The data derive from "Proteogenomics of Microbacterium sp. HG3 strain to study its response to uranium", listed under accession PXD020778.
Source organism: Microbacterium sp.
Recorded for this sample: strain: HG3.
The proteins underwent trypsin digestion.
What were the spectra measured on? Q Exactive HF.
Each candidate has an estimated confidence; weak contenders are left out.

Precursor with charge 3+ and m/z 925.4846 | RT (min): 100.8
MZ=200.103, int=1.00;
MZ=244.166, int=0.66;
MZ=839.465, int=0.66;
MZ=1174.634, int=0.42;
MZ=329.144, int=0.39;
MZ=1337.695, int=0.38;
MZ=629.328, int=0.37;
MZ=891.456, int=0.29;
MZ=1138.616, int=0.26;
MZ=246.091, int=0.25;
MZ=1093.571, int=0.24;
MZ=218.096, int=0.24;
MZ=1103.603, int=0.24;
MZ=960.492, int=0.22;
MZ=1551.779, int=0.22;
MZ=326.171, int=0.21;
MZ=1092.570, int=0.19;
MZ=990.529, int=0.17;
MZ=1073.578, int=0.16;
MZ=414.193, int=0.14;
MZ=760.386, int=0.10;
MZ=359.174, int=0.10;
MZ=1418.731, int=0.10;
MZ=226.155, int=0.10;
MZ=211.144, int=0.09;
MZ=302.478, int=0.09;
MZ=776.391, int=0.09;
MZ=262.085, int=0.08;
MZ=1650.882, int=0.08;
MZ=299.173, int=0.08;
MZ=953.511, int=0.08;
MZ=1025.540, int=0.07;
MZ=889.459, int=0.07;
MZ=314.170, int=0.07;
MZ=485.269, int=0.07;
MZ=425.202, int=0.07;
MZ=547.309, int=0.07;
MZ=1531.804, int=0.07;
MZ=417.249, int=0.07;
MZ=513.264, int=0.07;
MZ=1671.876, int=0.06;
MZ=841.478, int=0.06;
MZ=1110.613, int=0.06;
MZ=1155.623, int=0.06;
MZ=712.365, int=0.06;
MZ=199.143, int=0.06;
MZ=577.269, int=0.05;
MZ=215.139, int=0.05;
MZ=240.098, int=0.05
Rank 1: AQEIALENRLPC[+57.0215]LYLVDSGGAFLPK [90%]
Mods: carbamidomethylation on C12 | Theoretical neutral mass: 2773.4473 Da | Precursor error: -5.5 ppm | Explained intensity: 41% | Residues whose order the peaks leave open: A1-Q2, I4-A5, L6-N8, P11-Y14, D17-L23, P24-K25
Assigned peaks:
MZ=200.103, int=1.00, annotation=b2;
MZ=244.166, int=0.66, annotation=y2;
MZ=839.465, int=0.66, annotation=?;
MZ=1174.634, int=0.42, annotation=?;
MZ=329.144, int=0.39, annotation=b3;
MZ=1337.695, int=0.38, annotation=?;
MZ=629.328, int=0.37, annotation=?;
MZ=891.456, int=0.29, annotation=y9;
MZ=1138.616, int=0.26, annotation=b10;
MZ=246.091, int=0.25, annotation=?;
MZ=1093.571, int=0.24, annotation=?;
MZ=218.096, int=0.24, annotation=?;
MZ=1103.603, int=0.24, annotation=y11;
MZ=960.492, int=0.22, annotation=?;
MZ=1551.779, int=0.22, annotation=?;
MZ=326.171, int=0.21, annotation=?;
MZ=1092.570, int=0.19, annotation=?;
MZ=990.529, int=0.17, annotation=y10;
MZ=1073.578, int=0.16, annotation=?;
MZ=414.193, int=0.14, annotation=?;
MZ=760.386, int=0.10, annotation=?;
MZ=359.174, int=0.10, annotation=?;
MZ=1418.731, int=0.10, annotation=?;
MZ=226.155, int=0.10, annotation=y2-H2O;
MZ=211.144, int=0.09, annotation=?;
MZ=302.478, int=0.09, annotation=?;
MZ=776.391, int=0.09, annotation=?;
MZ=262.085, int=0.08, annotation=?;
MZ=1650.882, int=0.08, annotation=?;
MZ=299.173, int=0.08, annotation=?;
MZ=953.511, int=0.08, annotation=y17²⁺;
MZ=1025.540, int=0.07, annotation=b9;
MZ=889.459, int=0.07, annotation=?;
MZ=314.170, int=0.07, annotation=internal EIA;
MZ=485.269, int=0.07, annotation=a5;
MZ=425.202, int=0.07, annotation=b4-NH3;
MZ=547.309, int=0.07, annotation=?;
MZ=1531.804, int=0.07, annotation=?;
MZ=417.249, int=0.07, annotation=?;
MZ=513.264, int=0.07, annotation=b5;
MZ=1671.876, int=0.06, annotation=b14;
MZ=841.478, int=0.06, annotation=?;
MZ=1110.613, int=0.06, annotation=?;
MZ=1155.623, int=0.06, annotation=?;
MZ=712.365, int=0.06, annotation=?;
MZ=199.143, int=0.06, annotation=?;
MZ=577.269, int=0.05, annotation=?;
MZ=215.139, int=0.05, annotation=?;
MZ=240.098, int=0.05, annotation=?
Further peaks fit a co-eluting peptide: SDLEGLGVHALPIDLSTTNPLPDLER, charge 3, m/z 924.82; its peaks: y3 417.249, y5 629.328, y7 839.465, b11 1092.570